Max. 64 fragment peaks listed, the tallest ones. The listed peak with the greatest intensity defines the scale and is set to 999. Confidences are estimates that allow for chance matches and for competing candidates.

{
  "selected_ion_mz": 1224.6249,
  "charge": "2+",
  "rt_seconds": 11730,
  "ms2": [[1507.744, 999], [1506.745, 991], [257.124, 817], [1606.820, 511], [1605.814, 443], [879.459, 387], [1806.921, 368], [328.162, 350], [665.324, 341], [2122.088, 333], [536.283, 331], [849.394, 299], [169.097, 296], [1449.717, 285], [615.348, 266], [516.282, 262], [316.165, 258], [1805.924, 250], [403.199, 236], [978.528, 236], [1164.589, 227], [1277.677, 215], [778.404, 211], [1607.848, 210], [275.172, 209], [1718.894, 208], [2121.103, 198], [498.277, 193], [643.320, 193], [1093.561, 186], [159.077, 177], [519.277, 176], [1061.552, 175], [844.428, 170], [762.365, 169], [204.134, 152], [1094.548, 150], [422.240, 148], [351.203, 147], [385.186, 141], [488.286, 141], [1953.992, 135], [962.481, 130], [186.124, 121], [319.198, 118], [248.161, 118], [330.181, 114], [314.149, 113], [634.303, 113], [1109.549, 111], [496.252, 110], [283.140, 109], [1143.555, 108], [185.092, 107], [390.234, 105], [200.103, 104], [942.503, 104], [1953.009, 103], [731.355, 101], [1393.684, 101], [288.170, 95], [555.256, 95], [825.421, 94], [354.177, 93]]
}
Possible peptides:
#1 GAQAPAFSLVGGDLADVTLENFAGK, probability 0.99
Theoretical neutral mass: 2447.2333 Da | Bond coverage: 19 of 24 | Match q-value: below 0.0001 | Protein match: Thiol peroxidase (tpx, P57668) | Protein's organism: Pseudomonas aeruginosa | Precursor neutral mass: 2447.235 Da | Stretches of unproven order: G1-Q3, P5-A6, G12-D13, G24-K25
Peaks accounted for: y2 (204.134); y3 (275.172); y4 (422.240); y5 (536.283); y6 (665.324); y7 (778.404); y8 (879.459); y9 (978.528); y10 (1093.561); y11 (1164.589); y12 (1277.677); y14 (1449.717); y15 (1506.745); y16 (1605.814); y17 (1718.894); y18 (1805.924); y19 (1953.009); y21 (2121.103); b3 (257.124); b4 (328.162); b6 (496.252); b7 (643.320); b10 (942.503); y2-H2O (186.124); b9-H2O (825.421); int(AP) (169.097); int(AQ) (200.103); int(PAF) (316.165); int(PAFS) (403.199); int(PAFSL) (516.282); int(PAFSLV) (615.348); y15 iso1 (1507.744); y16 iso1 (1606.820); y18 iso1 (1806.921); y21 iso1 (2122.088)

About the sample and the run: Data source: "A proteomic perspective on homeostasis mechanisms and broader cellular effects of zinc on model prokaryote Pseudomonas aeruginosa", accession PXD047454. organism=Pseudomonas aeruginosa PAO1. Cell pellets lysed in HEPES/SDS, benzonase, DTT/iodoacetamide, magnetic bead (SP3-like) clean-up, trypsin digestion; C18 nanoLC 240-min gradient on Q Exactive, DDA top10 and DIA 24 m/z windows. Recorded for this sample: material: cells; medium: M9 minimal medium; time: 16 h (mid-log phase). Digestion enzyme: trypsin. Acquired on Q Exactive.